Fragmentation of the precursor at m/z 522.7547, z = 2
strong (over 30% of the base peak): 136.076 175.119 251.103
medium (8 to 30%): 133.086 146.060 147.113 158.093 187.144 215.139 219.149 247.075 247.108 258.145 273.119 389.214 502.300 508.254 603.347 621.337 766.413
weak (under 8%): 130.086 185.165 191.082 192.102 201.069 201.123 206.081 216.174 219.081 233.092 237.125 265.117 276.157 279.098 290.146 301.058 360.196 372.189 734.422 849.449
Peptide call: DYYTLVDR, 99%
PTMs: none
Elemental formula: C47H69N11O16
Calculated monoisotopic mass: 1043.4924 Da
Explained intensity: 68%
Bond coverage: 6 of 7
From protein: Retinol-binding protein 3 (RBP3, P10745)
Organism: Homo sapiens
Measured neutral mass: 1043.495 Da
Order taken from the database: D1-Y2
Marked peaks: 175.12 is y1 | 290.15 is y2 | 389.21 is y3 | 502.30 is y4 | 603.35 is y5 | 766.41 is y6 | 279.10 is b2 | 158.09 is y1-NH3 | 273.12 is y2-NH3 | 372.19 is y3-NH3 | 251.10 is a2 | 187.14 is int TL-CO | 215.14 is int TL | 237.13 is int YT-CO | 247.11 is int YT-H2O | 265.12 is int YT | 136.08 is Imm-Y

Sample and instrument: Source species: Homo sapiens. Sample conditions: material: aqueous humor; method: label-free shotgun LC-MS/MS, Q Exactive. The digestion used trypsin. Precursors were fragmented using HCD.